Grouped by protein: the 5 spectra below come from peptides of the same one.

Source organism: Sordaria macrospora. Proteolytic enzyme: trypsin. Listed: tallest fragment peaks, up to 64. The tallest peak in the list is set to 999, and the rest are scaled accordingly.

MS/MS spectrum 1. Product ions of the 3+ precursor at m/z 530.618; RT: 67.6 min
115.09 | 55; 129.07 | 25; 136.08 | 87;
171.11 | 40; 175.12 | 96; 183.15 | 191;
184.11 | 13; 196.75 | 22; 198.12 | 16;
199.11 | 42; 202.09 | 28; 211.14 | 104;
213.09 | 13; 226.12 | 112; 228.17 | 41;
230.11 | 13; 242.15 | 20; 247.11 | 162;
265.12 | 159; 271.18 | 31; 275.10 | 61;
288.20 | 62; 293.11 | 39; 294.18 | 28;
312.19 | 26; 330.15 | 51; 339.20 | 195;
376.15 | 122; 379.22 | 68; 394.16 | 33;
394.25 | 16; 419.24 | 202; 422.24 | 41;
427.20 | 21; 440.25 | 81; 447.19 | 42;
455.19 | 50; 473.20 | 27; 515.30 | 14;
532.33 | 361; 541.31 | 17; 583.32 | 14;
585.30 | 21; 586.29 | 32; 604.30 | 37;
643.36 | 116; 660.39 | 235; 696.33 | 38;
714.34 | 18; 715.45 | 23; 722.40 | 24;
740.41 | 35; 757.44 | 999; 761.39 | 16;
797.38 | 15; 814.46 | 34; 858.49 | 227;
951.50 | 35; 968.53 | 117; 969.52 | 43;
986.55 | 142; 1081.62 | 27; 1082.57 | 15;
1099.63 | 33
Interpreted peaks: 175.12: y1 | 288.20: y2 | 419.24: y3 | 532.33: y4 | 660.39: y5 | 757.44: y6 | 379.22: y6++ | 858.49: y7 | 986.55: y8 | 1099.63: y9 | 293.11: b2 | 394.16: b3 | 604.30: b5 | 271.18: y2-NH3 | 515.30: y4-NH3 | 643.36: y5-NH3 | 740.41: y6-NH3 | 968.53: y8-H2O | 969.52: y8-NH3 | 1081.62: y9-H2O | 275.10: b2-H2O | 376.15: b3-H2O | 473.20: b4-H2O | 586.29: b5-H2O | 714.34: b6-H2O | 265.12: a2 | 171.11: internal TP-CO | 183.15: internal PL-CO | 198.12: internal PQ-CO | 199.11: internal TP | 211.14: internal PL | 226.12: internal PQ | 230.11: internal QT | 242.15: internal LQ | 294.18: internal TPL-H2O | 312.19: internal TPL | 339.20: internal PLQ | 440.25: internal TPLQ | 136.08: imm(Y)
Match: EYTPLQTPQLMLR
Reliability: very strong, 99%

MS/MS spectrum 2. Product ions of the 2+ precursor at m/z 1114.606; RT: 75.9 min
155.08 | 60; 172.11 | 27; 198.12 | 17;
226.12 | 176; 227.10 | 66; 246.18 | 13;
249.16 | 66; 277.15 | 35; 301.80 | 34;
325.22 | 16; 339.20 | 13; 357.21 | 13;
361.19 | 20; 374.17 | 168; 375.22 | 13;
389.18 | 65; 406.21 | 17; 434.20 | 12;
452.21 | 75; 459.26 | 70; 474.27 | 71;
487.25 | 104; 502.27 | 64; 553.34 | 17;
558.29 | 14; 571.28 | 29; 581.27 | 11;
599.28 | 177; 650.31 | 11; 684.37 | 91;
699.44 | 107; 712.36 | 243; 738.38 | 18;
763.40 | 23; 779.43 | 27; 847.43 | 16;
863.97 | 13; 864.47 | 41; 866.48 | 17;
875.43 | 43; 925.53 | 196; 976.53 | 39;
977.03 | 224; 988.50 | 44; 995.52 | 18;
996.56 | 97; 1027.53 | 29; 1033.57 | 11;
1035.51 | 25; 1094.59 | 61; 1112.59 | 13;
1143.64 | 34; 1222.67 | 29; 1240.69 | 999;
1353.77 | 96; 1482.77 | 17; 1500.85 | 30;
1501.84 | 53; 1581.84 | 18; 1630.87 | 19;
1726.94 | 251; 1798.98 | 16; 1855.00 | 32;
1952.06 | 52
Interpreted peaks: 246.18: y2 | 375.22: y3 | 699.44: y6 | 925.53: y8 | 996.56: y9 | 1143.64: y10 | 1240.69: y11 | 1353.77: y12 | 1500.85: y13 | 1726.94: y15 | 863.97: y15++ | 1855.00: y17 | 1952.06: y18 | 976.53: y18++ | 277.15: b2 | 502.27: b5 | 875.43: b8 | 988.50: b9 | 357.21: y3-H2O | 1222.67: y11-H2O | 249.16: a2 | 474.27: a5 | 847.43: a8 | 226.12: internal PGA | 227.10: internal PE | 325.22: internal PVK | 339.20: internal LPGA | 374.17: internal PEF | 452.21: internal PGAPE | 487.25: internal PEFI | 553.34: internal PVKEV | 599.28: internal PGAPEF
Match: YLPGAPEFIPFAPEPVKEVK
Reliability: very strong, 99%

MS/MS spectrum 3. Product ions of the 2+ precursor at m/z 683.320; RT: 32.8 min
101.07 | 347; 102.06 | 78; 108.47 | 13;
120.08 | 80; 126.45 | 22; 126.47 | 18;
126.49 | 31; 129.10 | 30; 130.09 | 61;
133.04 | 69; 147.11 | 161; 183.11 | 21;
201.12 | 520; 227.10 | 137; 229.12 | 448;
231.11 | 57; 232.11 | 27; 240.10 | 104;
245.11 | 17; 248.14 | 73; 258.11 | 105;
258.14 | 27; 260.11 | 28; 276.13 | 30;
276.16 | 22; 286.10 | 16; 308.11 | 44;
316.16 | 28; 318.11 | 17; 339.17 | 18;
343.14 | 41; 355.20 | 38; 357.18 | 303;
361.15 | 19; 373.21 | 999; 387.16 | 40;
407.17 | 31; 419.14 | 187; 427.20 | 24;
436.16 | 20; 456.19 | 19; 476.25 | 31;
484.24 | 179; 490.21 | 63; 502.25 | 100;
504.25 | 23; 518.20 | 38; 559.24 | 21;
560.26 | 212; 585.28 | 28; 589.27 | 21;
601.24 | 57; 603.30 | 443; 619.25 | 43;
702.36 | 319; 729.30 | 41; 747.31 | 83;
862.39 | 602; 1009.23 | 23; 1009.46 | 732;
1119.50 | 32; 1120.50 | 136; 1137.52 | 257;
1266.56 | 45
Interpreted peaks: 147.11: y1 | 373.21: y3 | 502.25: y4 | 603.30: y5 | 702.36: y6 | 862.39: y7 | 1009.46: y8 | 1137.52: y9 | 1266.56: y10 | 229.12: b2 | 357.18: b3 | 129.10: y1-H2O | 130.09: y1-NH3 | 258.14: y2-H2O | 355.20: y3-H2O | 484.24: y4-H2O | 585.28: y5-H2O | 1119.50: y9-H2O | 1120.50: y9-NH3 | 560.26: y9-H2O++ | 339.17: b3-H2O | 201.12: a2 | 227.10: internal EP | 232.11: internal C[Carbamidomethyl]V-CO | 240.10: internal EQ-H2O | 258.11: internal EQ | 260.11: internal C[Carbamidomethyl]V | 308.11: internal FC[Carbamidomethyl] | 343.14: internal C[Carbamidomethyl]VT-H2O | 361.15: internal C[Carbamidomethyl]VT | 407.17: internal FC[Carbamidomethyl]V | 436.16: internal QFC[Carbamidomethyl] | 101.07: imm(Q) | 102.06: imm(E) | 120.08: imm(F) | 133.04: imm(C(cam))
Match: VEQFC[Carbamidomethyl]VTEPEK
Reliability: very strong, 99%

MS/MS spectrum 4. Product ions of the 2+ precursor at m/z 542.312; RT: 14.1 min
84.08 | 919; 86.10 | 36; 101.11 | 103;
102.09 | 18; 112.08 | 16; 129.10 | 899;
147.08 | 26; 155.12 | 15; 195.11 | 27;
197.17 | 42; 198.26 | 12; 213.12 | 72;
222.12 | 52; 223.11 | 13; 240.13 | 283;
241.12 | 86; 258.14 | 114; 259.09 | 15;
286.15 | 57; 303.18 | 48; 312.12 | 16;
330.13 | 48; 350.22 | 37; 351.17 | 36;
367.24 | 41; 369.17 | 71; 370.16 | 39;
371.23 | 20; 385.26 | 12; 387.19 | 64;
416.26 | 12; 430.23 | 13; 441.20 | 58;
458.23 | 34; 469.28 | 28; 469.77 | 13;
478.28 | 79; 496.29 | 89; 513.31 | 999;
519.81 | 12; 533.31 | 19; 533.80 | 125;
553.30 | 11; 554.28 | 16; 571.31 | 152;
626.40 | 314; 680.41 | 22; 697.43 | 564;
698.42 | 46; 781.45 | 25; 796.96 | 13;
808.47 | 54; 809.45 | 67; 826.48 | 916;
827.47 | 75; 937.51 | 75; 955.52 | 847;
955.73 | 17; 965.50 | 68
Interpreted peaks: 147.08: y1 | 303.18: y2 | 416.26: y3 | 513.31: y4 | 626.40: y5 | 697.43: y6 | 826.48: y7 | 955.52: y8 | 258.14: b2 | 387.19: b3 | 458.23: b4 | 571.31: b5 | 781.45: b7 | 469.28: b8++ | 286.15: y2-NH3 | 496.29: y4-NH3 | 680.41: y6-NH3 | 808.47: y7-H2O | 809.45: y7-NH3 | 937.51: y8-H2O | 240.13: b2-H2O | 241.12: b2-NH3 | 369.17: b3-H2O | 370.16: b3-NH3 | 441.20: b4-NH3 | 553.30: b5-H2O | 554.28: b5-NH3 | 101.11: a1 | 430.23: a4 | 533.31: p-H2O++ | 533.80: p-NH3++ | 259.09: internal EE | 312.12: internal EEA-H2O | 330.13: internal EEA | 367.24: internal PIR | 84.08: imm(K-NH3) | 86.10: imm(L/I)
Match: KEEALPIRQ
Reliability: very strong, 99%

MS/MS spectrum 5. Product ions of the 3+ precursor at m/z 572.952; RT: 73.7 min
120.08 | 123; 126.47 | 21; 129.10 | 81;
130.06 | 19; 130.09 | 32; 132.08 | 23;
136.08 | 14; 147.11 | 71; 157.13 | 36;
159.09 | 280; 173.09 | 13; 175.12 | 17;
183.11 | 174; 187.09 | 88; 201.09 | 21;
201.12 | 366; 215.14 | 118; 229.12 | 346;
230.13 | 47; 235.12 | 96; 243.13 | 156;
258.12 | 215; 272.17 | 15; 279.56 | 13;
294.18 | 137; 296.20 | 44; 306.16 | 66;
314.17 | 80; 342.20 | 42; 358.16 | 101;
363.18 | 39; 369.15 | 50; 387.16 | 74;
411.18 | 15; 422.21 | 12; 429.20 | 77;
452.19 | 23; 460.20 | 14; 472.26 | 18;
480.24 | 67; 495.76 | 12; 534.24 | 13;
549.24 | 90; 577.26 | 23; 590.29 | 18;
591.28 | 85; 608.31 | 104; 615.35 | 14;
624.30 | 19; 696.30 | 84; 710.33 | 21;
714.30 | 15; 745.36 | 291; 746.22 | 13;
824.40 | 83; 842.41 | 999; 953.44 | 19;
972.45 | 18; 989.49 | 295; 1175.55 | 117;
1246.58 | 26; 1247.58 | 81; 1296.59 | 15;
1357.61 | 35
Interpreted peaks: 147.11: y1 | 294.18: y2 | 480.24: y4 | 608.31: y5 | 745.36: y6 | 842.41: y7 | 989.49: y8 | 1175.55: y9 | 1246.58: y10 | 229.12: b2 | 342.20: b3 | 129.10: y1-H2O | 130.09: y1-NH3 | 590.29: y5-H2O | 591.28: y5-NH3 | 824.40: y7-H2O | 972.45: y8-NH3 | 1357.61: y11-H2O | 201.12: a2 | 173.09: internal EA-CO | 201.09: internal EA | 215.14: internal LE-CO | 230.13: internal AW-CO | 235.12: internal PH | 243.13: internal LE | 258.12: internal AW | 314.17: internal LEA | 358.16: internal DLE | 363.18: internal PHQ | 369.15: internal EAW-H2O | 387.16: internal EAW | 429.20: internal DLEA | 452.19: internal HQGE | 534.24: internal EAWF | 549.24: internal PHQGE | 696.30: internal PHQGEF | 120.08: imm(F) | 159.09: imm(W)
Match: LDLEAWFPHQGEFK
Reliability: very strong, 99%

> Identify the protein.
serine--tRNA ligase (SMACR_07013, A0A8S8ZA81).

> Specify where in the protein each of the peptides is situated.
EYTPLQTPQLMLR (207-219), VEQFCVTEPEK (303-313), LDLEAWFPHQGEFK (354-367), YLPGAPEFIPFAPEPVKEVK (436-455), KEEALPIRQ (469-477).

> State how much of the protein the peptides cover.
They cover 67 of 477 residues (14%).